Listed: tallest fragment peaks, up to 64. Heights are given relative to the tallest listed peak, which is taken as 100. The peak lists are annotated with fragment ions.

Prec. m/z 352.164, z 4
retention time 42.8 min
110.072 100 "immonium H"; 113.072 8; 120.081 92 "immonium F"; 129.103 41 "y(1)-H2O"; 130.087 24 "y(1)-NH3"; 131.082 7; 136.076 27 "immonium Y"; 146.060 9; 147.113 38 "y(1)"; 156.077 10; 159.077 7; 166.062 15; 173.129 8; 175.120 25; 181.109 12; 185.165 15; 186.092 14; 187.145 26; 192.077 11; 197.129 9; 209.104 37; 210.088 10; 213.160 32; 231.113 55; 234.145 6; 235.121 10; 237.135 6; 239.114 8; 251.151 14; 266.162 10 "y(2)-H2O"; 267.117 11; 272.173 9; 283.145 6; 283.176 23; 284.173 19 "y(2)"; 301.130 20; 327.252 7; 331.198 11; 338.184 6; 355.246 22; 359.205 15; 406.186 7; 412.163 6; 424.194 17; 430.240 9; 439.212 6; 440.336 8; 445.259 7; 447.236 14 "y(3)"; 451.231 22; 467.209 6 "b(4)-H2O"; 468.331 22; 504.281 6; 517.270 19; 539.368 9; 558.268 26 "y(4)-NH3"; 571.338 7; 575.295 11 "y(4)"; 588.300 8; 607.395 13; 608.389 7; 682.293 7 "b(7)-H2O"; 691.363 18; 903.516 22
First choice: EFAHASGMQYHK
P(correct): 90%
Modified residues: none; Molecular formula: C62H88N18O18S; Calculated mass: 1404.6245 Da; Intensity explained: 37%; Bond coverage: 4 of 11; Protein match: Zinc finger and BTB domain-containing protein 40 (ZBTB40, Q9NUA8); Taxon: Homo sapiens; Neutral mass: 1404.627 Da
Likely interfering peptide: RVVLASASPR (3+, m/z 352.55): y(1) 175.120, y(2) 272.173, b(3) 355.246, y(3) 359.205, y(4) 430.240, b(4) 468.331, y(5) 517.270, b(5) 539.368

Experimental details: The analysed material came from Homo sapiens. Sample details: strain: HEK293T; material: cells; method: Q Exactive, data-dependent MS/MS. The protease here was trypsin. The fragmentation method was HCD.